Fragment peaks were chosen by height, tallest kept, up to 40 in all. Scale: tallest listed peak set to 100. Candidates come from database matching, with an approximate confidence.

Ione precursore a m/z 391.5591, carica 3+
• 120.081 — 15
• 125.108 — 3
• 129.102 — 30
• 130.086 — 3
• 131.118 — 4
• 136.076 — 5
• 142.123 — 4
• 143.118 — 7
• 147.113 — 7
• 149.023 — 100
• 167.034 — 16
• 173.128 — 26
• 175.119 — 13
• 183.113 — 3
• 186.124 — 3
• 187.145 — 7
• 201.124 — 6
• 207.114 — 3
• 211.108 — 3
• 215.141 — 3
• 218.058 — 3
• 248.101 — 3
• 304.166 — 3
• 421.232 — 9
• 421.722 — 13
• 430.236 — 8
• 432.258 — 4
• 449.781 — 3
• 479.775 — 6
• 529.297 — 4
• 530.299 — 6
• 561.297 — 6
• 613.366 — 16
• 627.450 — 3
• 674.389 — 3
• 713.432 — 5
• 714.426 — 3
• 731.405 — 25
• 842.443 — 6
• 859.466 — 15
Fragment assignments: y1 175.119, y2 304.166, y3 432.258, y4 561.297, y5 674.389, y6 731.405, y7 859.466, y7^2 430.236, y8^2 479.775, y9^2 530.299, b2 215.141, y7-NH3 842.443, y7-H2O^2 421.232, y7-NH3^2 421.722, a2 187.145
Hits:
#1 ITVQGLEKER: 0.99
Modified residues: none
Theoretical neutral mass: 1171.6561 Da
Error: -0.5 ppm
Intensity explained: 31%
Bond coverage: 9 of 9
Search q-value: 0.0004
Stretches of unproven order: none

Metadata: Protease used: trypsin. For these measurements the instrument was Q Exactive HF.